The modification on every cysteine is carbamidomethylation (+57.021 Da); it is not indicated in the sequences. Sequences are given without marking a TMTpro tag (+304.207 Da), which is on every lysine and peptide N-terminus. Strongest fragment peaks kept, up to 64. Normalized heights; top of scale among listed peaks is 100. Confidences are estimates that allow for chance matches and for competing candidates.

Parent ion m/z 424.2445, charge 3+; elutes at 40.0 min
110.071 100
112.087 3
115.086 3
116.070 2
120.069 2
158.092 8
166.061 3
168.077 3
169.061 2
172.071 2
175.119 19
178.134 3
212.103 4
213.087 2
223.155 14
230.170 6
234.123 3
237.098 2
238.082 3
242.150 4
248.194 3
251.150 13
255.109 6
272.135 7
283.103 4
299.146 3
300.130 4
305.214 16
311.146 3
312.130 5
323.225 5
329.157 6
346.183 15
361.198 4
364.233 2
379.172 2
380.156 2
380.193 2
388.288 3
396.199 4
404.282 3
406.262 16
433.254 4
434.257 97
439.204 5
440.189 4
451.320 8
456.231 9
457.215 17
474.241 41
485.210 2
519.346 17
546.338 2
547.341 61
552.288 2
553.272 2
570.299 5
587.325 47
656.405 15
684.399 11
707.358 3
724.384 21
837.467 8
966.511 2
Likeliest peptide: ELHIQGNR
Confidence: high
Alternatives: n/a
Modified residues: only the fixed ones | Formula: C48[13C]7H92N16[15N]2O16 | Theoretical neutral mass: 1269.7114 Da | Error: +0.2 ppm | Explained intensity: 83% | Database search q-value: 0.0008 | From protein: Ras suppressor protein 1 (Rsu1, Q01730) | Location: 184-191 | Organism: Mus musculus | Measured neutral mass: 1269.712 Da
Assignments:
110.071 100 immonium H
112.087 3 immonium R-NH3
115.086 3 ?
116.070 2 ?
120.069 2 ?
158.092 8 y1-NH3
166.061 3 ?
168.077 3 ?
169.061 2 ?
172.071 2 internal-GN
175.119 19 y1
178.134 3 ?
212.103 4 ?
213.087 2 ?
223.155 14 internal-LH-CO
230.170 6 ?
234.123 3 ?
237.098 2 ?
238.082 3 ?
242.150 4 internal-IQ
248.194 3 ?
251.150 13 internal-LH
255.109 6 ?
272.135 7 y2-NH3
283.103 4 ?
299.146 3 ?
300.130 4 internal-QGN
305.214 16 intact tag
311.146 3 ?
312.130 5 ?
323.225 5 ?
329.157 6 y3-NH3
346.183 15 y3
361.198 4 ?
364.233 2 internal-LHI
379.172 2 ?
380.156 2 ?
380.193 2 ?
388.288 3 ?
396.199 4 ?
404.282 3 ?
406.262 16 a1
433.254 4 ?
434.257 97 b1
439.204 5 ?
440.189 4 ?
451.320 8 ?
456.231 9 y4-H2O
457.215 17 y4-NH3
474.241 41 y4
485.210 2 ?
519.346 17 a2
546.338 2 ?
547.341 61 b2
552.288 2 ?
553.272 2 ?
570.299 5 y5-NH3
587.325 47 y5
656.405 15 a3
684.399 11 b3
707.358 3 y6-NH3
724.384 21 y6
837.467 8 y7
966.511 2 ?

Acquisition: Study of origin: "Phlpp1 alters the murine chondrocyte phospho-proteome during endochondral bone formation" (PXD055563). The origin of the sample is Mus musculus. Recorded for this sample: material: chondrocytes; extract: total protein (unenriched); fraction: 10. Protease used: trypsin. Measurements were performed with Orbitrap Fusion Lumos as the instrument.